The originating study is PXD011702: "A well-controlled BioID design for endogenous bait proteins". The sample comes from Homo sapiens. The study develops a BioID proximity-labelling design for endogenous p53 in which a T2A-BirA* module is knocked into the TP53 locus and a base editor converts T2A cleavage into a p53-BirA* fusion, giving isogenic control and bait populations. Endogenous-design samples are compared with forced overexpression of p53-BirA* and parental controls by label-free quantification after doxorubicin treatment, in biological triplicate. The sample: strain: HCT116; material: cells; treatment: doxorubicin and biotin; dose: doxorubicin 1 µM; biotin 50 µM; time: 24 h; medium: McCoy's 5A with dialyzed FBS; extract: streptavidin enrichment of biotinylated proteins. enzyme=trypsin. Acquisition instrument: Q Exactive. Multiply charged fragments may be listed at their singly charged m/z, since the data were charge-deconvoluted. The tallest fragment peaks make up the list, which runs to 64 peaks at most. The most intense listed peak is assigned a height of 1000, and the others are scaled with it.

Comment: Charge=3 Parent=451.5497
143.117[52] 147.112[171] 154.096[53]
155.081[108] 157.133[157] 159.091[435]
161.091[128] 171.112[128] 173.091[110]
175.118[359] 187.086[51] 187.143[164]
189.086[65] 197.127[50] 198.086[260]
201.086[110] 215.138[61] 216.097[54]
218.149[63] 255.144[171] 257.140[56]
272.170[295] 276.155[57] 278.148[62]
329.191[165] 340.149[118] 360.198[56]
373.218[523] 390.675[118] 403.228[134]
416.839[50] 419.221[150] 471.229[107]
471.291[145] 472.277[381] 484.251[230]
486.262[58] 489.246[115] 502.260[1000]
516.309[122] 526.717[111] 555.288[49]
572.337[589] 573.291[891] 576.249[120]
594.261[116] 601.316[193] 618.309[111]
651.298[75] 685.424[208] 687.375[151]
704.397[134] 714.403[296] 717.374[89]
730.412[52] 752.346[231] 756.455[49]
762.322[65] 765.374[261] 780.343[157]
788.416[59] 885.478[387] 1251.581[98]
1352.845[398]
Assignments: 502.260 is y4, 573.291 is y5, 373.218 is y3, 159.091 is imm. W, 175.118 is y1, 272.170 is y2, 752.346 is a8, 484.251 is y4-18, 255.144 is y2-17, 780.343 is b8, 171.112 is a2, 576.249 is b7-18, 390.675 is b8(2+), 594.261 is b7, 173.091 is internal AE-28, 201.086 is internal AE, 155.081 is internal PG, 1251.581 is y12, 762.322 is b8-18, 278.148 is y5-18(2+), 555.288 is y5-18
Interpretation: TPGHGSGWAETPR
Est. probability: 0.99
Other contenders: n/a
Modified residues: none
Formula: C58H85N19O19
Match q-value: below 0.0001
Protein: Splicing factor 3B subunit 1 (SF3B1, O75533)
Location: 303-315
Peptide ends: one end was not made by the enzyme